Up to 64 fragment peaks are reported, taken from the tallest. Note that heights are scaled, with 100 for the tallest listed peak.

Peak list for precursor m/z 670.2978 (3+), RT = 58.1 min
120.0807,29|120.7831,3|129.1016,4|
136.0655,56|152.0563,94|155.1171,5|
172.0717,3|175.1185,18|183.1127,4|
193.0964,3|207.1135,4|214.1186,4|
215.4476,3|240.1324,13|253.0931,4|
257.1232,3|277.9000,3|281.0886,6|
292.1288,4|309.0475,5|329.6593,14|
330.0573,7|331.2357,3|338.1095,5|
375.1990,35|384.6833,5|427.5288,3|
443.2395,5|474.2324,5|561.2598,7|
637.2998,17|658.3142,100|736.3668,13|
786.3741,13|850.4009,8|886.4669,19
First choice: S(+79.97)LGYAYVNFQQPADAER
Match probability: 99%
PTMs: phosphorylation on S1 | Molecular formula: C86H126N23O31P | Cleavages seen: 7 of 16 | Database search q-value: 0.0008 | Neutral mass: 2007.872 Da
Peak annotations: 120.0807 imm F | 175.1185 y1 | 183.1127 b2-H3PO4 | 214.1186 internal VN | 240.1324 b3-H3PO4 | 253.0931 a2 | 257.1232 internal QQ | 281.0886 b2 | 292.1288 internal GYA | 329.6593 y6++ | 338.1095 b3 | 375.1990 y3 | 384.6833 y7-H2O++ | 474.2324 b5-H3PO4 | 561.2598 y5 | 637.2998 b6-H3PO4 | 658.3142 y6 | 736.3668 b7-H3PO4 | 786.3741 y7 | 850.4009 b8-H3PO4

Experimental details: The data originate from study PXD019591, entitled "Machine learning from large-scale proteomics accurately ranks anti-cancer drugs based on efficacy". Sample organism: Homo sapiens. Protein digestion was performed with trypsin. The mass spectrometer was Q Exactive Plus.